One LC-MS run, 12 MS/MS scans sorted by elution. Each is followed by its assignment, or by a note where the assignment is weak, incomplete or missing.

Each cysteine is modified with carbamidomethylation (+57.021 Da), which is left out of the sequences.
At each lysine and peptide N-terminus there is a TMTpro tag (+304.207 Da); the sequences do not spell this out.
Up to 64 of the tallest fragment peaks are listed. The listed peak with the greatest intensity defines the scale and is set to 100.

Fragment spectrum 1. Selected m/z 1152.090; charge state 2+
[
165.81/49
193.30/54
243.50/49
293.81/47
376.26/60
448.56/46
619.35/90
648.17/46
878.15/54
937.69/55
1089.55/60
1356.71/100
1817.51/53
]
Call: AENPACPAVPSSAVTVSGER
Assignment confidence: 0.60
Peaks accounted for: 1089.55 (y11); 1356.71 (y14); 376.26 (b1); 619.35 (b3)

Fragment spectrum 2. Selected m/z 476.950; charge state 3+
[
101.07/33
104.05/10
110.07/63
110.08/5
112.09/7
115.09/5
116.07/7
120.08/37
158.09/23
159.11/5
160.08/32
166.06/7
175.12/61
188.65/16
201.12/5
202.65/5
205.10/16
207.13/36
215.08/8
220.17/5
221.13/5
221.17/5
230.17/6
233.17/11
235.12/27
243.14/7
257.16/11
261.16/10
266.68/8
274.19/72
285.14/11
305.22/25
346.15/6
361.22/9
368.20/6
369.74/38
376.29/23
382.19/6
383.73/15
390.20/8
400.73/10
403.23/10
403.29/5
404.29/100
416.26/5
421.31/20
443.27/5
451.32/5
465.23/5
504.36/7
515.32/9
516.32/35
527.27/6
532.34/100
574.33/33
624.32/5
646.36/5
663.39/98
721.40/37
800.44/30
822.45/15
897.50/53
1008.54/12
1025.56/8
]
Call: VQPHFIEVR
Assignment confidence: 0.99
Modified residues: only the fixed ones; Formula: C60[13C]7H106N16[15N]2O16; Monoisotopic mass: 1427.8210 Da; Backbone bonds with an ion: 8 of 8
Peaks accounted for: 175.12 (y1); 274.19 (y2); 403.23 (y3); 516.32 (y4); 663.39 (y5); 800.44 (y6); 400.73 (y6++); 897.50 (y7); 1025.56 (y8); 404.29 (b1); 532.34 (b2); 383.73 (b4++); 158.09 (y1-NH3); 257.16 (y2-NH3); 646.36 (y5-NH3); 1008.54 (y8-NH3); 515.32 (b2-NH3); 376.29 (a1); 207.13 (int(PH-CO)); 233.17 (int(FI-CO)); 235.12 (int(PH)); 243.14 (int(IE)); 261.16 (int(FI)); 285.14 (int(HF)); 382.19 (int(PHF)); 390.20 (int(FIE)); 527.27 (int(HFIE)); 624.32 (int(PHFIE)); 101.07 (imm Q); 110.07 (imm H); 112.09 (imm R-NH3); 120.08 (imm F); 305.22 (whole tag)

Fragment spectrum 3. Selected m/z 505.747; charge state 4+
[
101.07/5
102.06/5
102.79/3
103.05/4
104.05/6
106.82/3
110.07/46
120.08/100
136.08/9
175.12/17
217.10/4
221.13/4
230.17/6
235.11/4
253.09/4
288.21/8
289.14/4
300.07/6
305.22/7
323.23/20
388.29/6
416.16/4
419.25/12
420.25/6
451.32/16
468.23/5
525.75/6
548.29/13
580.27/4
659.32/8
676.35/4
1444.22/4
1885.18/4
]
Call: FDYHDSQFQEMLR
Assignment confidence: 0.90
Modified residues: only the fixed ones; Formula: C84[13C]7H131N21[15N]2O27S; Monoisotopic mass: 2018.9481 Da; Backbone bonds with an ion: 5 of 12
Peaks accounted for: 175.12 (y1); 288.21 (y2); 419.25 (y3); 548.29 (y4); 676.35 (y5); 659.32 (y5-NH3); 253.09 (int(HD)); 416.16 (int(DYH)); 101.07 (imm Q); 102.06 (imm E); 104.05 (imm M); 110.07 (imm H); 120.08 (imm F); 136.08 (imm Y); 305.22 (whole tag)

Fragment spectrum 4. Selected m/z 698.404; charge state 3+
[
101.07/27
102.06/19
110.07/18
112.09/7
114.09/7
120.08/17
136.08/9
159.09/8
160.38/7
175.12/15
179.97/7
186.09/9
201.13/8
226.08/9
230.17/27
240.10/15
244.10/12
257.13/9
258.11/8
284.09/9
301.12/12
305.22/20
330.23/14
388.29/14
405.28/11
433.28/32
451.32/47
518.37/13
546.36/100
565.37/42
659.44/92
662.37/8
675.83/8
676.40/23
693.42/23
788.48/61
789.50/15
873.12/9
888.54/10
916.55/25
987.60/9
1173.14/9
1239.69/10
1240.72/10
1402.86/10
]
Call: GALLEQAGQDIQNK
Assignment confidence: 0.99
Modified residues: only the fixed ones; Formula: C78[13C]14H155N21[15N]4O29; Monoisotopic mass: 2092.1774 Da; Backbone bonds with an ion: 9 of 13
Peaks accounted for: 451.32 (y1); 565.37 (y2); 693.42 (y3); 433.28 (b2); 546.36 (b3); 659.44 (b4); 788.48 (b5); 916.55 (b6); 987.60 (b7); 676.40 (y3-NH3); 405.28 (a2); 518.37 (a3); 186.09 (int(GQ)); 240.10 (int(EQ-H2O)); 244.10 (int(QD)); 257.13 (int(QAG)); 258.11 (int(EQ)); 301.12 (int(GQD)); 101.07 (imm Q); 102.06 (imm E); 305.22 (whole tag)

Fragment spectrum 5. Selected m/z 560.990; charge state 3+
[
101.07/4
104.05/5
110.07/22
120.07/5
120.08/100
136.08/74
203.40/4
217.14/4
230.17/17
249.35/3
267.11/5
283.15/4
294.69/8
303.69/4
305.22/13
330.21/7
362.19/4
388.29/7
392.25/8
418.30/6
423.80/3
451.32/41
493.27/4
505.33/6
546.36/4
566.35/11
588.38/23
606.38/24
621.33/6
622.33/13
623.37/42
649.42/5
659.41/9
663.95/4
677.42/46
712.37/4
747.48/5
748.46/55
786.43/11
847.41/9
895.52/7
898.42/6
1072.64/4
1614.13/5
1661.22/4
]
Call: SLTAAFYGDK
Assignment confidence: 0.99
Modified residues: only the fixed ones; Formula: C65[13C]14H123N13[15N]4O22; Monoisotopic mass: 1679.9380 Da; Backbone bonds with an ion: 9 of 9
Peaks accounted for: 451.32 (y1); 566.35 (y2); 623.37 (y3); 786.43 (y4); 392.25 (b1); 505.33 (b2); 606.38 (b3); 677.42 (b4); 748.46 (b5); 895.52 (b6); 588.38 (b3-H2O); 659.41 (b4-H2O); 649.42 (a4); 120.08 (imm F); 136.08 (imm Y); 305.22 (whole tag)

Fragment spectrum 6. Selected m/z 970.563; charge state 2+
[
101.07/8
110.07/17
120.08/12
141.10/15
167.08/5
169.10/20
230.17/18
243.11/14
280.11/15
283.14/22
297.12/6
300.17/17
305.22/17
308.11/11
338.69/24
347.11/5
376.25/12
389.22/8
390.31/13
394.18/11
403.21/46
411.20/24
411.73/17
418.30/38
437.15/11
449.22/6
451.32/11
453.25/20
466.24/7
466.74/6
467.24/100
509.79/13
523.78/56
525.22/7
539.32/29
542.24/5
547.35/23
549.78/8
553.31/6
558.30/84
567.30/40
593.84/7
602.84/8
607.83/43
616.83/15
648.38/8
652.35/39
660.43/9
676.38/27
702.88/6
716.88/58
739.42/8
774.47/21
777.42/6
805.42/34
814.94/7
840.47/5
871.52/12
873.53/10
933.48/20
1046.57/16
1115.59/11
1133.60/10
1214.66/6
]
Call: IEINVLNTCQK
Assignment confidence: 0.90
Modified residues: only the fixed ones; Formula: C72[13C]14H148N18[15N]4O25S; Monoisotopic mass: 1939.1058 Da; Backbone bonds with an ion: 8 of 10
Peaks accounted for: 451.32 (y1); 739.42 (y3); 840.47 (y4); 418.30 (b1); 547.35 (b2); 660.43 (b3); 774.47 (b4); 873.53 (b5); 390.31 (a1); 101.07 (imm Q); 305.22 (whole tag)

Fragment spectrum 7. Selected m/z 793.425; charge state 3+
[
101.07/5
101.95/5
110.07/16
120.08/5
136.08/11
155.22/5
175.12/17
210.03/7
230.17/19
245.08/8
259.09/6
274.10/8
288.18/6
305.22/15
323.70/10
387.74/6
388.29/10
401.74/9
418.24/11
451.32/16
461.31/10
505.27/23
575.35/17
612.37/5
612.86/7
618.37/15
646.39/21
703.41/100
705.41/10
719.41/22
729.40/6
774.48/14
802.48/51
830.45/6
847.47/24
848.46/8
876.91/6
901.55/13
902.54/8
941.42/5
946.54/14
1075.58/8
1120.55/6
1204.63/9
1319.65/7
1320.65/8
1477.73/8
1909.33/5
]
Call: GVGGAGVVSADEEVQTLSGSVR
Assignment confidence: 0.99
Modified residues: only the fixed ones; Formula: C93[13C]7H169N27[15N]2O37; Monoisotopic mass: 2377.2410 Da; Backbone bonds with an ion: 16 of 21
Peaks accounted for: 175.12 (y1); 418.24 (y4); 505.27 (y5); 618.37 (y6); 719.41 (y7); 847.47 (y8); 946.54 (y9); 1075.58 (y10); 1204.63 (y11); 1319.65 (y12); 1477.73 (y14); 461.31 (b2); 575.35 (b4); 646.39 (b5); 703.41 (b6); 802.48 (b7); 901.55 (b8); 830.45 (y8-NH3); 245.08 (int(DE)); 259.09 (int(EE)); 274.10 (int(SAD)); 101.07 (imm Q); 305.22 (whole tag); 1320.65 (y12 M+1)

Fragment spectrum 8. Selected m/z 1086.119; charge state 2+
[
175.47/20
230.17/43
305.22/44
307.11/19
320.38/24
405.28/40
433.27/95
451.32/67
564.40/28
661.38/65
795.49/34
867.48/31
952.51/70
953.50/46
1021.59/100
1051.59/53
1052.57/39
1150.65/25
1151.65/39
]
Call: QIDSFGVVPESGSLK
Assignment confidence: 0.99
Modified residues: only the fixed ones; Formula: C85[13C]14H161N19[15N]4O30; Monoisotopic mass: 2170.2131 Da; Backbone bonds with an ion: 7 of 14
Peaks accounted for: 451.32 (y1); 564.40 (y2); 795.49 (y5); 1021.59 (y7); 433.27 (b1); 661.38 (b3); 952.51 (b6); 1150.65 (b8); 405.28 (a1); 305.22 (whole tag)

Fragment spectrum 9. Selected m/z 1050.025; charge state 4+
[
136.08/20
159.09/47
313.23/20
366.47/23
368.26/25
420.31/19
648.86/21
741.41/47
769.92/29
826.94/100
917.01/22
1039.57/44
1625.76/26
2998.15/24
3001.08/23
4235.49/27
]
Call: RPPGPASQSLWGNPTQYPFWPGGMDEPSITDLHTR
Assignment confidence: 0.60
Peaks accounted for: 1039.57 (y9); 1625.76 (y15); 741.41 (b11++); 769.92 (b12++); 826.94 (b13++); 136.08 (imm Y); 159.09 (imm W)

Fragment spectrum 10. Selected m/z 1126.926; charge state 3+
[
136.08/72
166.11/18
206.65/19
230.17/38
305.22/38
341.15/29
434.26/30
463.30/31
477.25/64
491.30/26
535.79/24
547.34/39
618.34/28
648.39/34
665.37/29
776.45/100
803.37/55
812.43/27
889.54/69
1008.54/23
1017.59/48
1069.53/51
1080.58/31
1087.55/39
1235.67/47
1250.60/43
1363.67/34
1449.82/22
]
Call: WSSFSSTYLPENILVDKPNDQSSR
Assignment confidence: 0.90
Modified residues: only the fixed ones; Formula: C138[13C]14H234N34[15N]4O48; Monoisotopic mass: 3377.7389 Da; Backbone bonds with an ion: 9 of 23
Peaks accounted for: 477.25 (y4); 803.37 (y7); 1235.67 (y8); 618.34 (y8++); 1008.54 (y15++); 491.30 (b1); 665.37 (b3); 812.43 (b4); 1087.55 (b7); 1250.60 (b8); 1363.67 (b9); 1069.53 (b7-H2O); 463.30 (a1); 341.15 (int(PEN)); 136.08 (imm Y); 305.22 (whole tag)

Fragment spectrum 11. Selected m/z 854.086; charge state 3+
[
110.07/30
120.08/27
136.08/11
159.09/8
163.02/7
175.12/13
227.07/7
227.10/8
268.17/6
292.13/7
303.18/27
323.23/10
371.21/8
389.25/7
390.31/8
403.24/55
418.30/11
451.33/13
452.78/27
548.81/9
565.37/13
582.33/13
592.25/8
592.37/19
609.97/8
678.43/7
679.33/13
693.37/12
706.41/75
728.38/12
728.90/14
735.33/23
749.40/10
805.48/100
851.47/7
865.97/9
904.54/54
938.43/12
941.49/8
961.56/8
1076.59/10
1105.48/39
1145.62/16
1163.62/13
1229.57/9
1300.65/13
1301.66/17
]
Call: LFPYRDPFDPASDWMDAGR
Assignment confidence: 0.90
Modified residues: only the fixed ones; Formula: C111[13C]7H167N27[15N]2O33S; Monoisotopic mass: 2559.2177 Da; Backbone bonds with an ion: 7 of 18
Peaks accounted for: 175.12 (y1); 303.18 (y3); 735.33 (y6); 1105.48 (y10); 418.30 (b1); 565.37 (b2); 548.81 (b6++); 728.38 (b9++); 390.31 (a1); 120.08 (imm F); 136.08 (imm Y); 159.09 (imm W)

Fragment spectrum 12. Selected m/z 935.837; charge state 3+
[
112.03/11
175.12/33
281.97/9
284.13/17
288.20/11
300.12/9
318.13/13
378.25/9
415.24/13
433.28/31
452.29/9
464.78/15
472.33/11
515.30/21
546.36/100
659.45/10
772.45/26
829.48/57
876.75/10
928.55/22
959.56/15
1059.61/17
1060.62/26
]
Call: GALPEGVTSELECVTNSTLAAIIR
Assignment confidence: 0.90
Modified residues: only the fixed ones; Formula: C114[13C]7H206N30[15N]2O41S; Monoisotopic mass: 2804.4914 Da; Backbone bonds with an ion: 9 of 23
Peaks accounted for: 175.12 (y1); 288.20 (y2); 472.33 (y4); 1059.61 (y10); 433.28 (b2); 546.36 (b3); 772.45 (b5); 829.48 (b6); 928.55 (b7); 284.13 (int(PEG)); 300.12 (int(TSE-H2O)); 318.13 (int(TSE))

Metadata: Organism of origin: Mus musculus. Sample conditions: material: medial prefrontal cortex. For digestion, trypsin was used. Instrument of acquisition: Orbitrap Fusion Lumos.